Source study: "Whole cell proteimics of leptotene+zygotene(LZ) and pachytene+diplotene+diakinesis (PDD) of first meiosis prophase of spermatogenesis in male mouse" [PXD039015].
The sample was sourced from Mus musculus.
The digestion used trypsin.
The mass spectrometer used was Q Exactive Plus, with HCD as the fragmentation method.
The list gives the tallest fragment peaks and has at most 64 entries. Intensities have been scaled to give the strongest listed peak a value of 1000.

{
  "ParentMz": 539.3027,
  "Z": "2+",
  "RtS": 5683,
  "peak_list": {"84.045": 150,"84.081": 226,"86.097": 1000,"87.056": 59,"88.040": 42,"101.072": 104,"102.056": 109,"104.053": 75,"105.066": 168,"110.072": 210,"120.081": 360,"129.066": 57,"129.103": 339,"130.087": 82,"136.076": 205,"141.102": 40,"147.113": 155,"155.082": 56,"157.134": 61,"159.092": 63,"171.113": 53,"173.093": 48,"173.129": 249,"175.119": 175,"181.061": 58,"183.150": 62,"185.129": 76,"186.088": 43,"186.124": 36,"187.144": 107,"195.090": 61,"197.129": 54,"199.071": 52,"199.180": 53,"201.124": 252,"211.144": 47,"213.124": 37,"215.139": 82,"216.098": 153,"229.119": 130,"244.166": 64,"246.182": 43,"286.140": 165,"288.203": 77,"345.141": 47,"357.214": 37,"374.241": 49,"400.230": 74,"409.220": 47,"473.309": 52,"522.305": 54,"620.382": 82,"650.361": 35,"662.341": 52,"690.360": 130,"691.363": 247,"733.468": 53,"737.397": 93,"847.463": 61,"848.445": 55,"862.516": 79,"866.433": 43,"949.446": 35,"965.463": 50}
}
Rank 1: SQEIFVNLK
ID confidence: very high, 99%
Formula: C49H80N12O15; Calculated monoisotopic mass: 1076.5866 Da; Precursor error: +3.9 ppm; Intensity explained: 44%; Bond coverage: 6 of 8; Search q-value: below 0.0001; Protein match: Kinetochore protein Nuf2 (Nuf2, Q99P69); Taxon: Mus musculus; Neutral mass: 1076.591 Da; Order taken from the database: S1-Q2, N7-L8
Annotation:
- y1, 147.113
- y3, 374.241
- y4, 473.309
- y5, 620.382
- y6, 733.468
- b2, 216.098
- b3, 345.141
- y1-H2O, 129.103
- y1-NH3, 130.087
- y3-NH3, 357.214
- b2-NH3, 199.071
- Imm-E-H2O, 84.045
- Imm-K-NH3, 84.081
- Imm-L/I, 86.097
- Imm-N, 87.056
- Imm-Q, 101.072
- Imm-E, 102.056
- Imm-F, 120.081